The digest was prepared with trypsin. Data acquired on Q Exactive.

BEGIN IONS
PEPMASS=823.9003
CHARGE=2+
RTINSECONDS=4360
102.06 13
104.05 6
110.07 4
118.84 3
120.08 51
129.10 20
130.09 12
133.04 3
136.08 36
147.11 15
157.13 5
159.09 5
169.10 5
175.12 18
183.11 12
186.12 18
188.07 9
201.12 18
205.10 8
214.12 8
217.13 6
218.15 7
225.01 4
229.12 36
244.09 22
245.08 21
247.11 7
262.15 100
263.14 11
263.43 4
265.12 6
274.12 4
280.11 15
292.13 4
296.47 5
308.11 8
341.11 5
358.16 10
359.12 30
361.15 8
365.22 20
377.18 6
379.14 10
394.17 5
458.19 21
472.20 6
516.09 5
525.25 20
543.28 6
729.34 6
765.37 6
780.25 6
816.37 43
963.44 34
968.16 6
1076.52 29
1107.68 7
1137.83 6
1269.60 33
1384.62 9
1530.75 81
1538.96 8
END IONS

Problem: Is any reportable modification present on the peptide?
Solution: Yes, the peptide has carbamidomethylation on C11.

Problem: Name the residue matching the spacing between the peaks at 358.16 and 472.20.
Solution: Subtraction gives 114.04, which matches the residue mass of asparagine (N) (114.04).

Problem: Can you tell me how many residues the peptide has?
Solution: Residue count: 14.

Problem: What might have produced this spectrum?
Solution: IDENVLFSGFC(+57.02)FAK (prob. 99%)

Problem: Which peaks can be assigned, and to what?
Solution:
  147.11 y1
  218.15 y2
  365.22 y3
  525.25 y4
  729.34 y6
  816.37 y7
  963.44 y8
  1076.52 y9
  229.12 b2
  358.16 b3
  472.20 b4
  129.10 y1-H2O
  130.09 y1-NH3
  201.12 a2
  274.12 internal FSG-H2O
  292.13 internal FSG
  341.11 internal DEN-H2O
  359.12 internal DEN
  379.14 internal C(+57.02)FA
  458.19 internal DENV
  102.06 immonium E
  120.08 immonium F
  133.04 immonium C(cam)